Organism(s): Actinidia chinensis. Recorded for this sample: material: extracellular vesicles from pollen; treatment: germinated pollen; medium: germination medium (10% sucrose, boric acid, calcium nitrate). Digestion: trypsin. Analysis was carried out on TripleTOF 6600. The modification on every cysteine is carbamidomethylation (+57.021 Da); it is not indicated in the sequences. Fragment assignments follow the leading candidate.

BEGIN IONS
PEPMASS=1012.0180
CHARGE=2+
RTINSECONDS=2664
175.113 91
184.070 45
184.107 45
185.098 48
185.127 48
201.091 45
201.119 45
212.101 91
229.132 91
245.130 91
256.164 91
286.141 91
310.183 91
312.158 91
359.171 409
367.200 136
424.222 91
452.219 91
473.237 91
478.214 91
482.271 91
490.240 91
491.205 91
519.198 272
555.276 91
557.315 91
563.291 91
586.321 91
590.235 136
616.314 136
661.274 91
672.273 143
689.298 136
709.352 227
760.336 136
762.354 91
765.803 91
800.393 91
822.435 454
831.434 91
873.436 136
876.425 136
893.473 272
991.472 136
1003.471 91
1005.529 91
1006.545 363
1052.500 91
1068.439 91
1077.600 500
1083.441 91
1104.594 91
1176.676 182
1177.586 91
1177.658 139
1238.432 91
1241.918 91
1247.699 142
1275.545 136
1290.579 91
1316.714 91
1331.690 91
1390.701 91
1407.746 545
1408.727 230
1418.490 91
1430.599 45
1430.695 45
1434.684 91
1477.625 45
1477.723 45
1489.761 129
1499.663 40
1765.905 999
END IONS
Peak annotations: 310.183 y2 +YK, 367.200 y3 +G, 709.352 y6 +NDL, 822.435 y7 +L, 893.473 y8 +A, 1006.545 y9 +L, 1077.600 y10 +A, 1176.676 y11 +V, 1247.699 y12 +A, 1407.746 y13 +C, 1765.905 y16 +PNF, 616.314 b6, 1390.701 y13-NH3, 452.219 b5-NH3, 286.141 internal-DLG, 359.171 internal-PNF, 478.214 internal-FCAV
Candidate: SGIPNFCAVALALNDLGYK
ID confidence: 99%
Error: -1.5 ppm
Explained intensity: 47%
Bonds covered: 11 of 18
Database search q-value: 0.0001
Protein's organism: Actinidia chinensis
Precursor neutral mass: 2022.021 Da
Stretches of unproven order: S1-I3, P4-F6, N14-L16, Y18-K19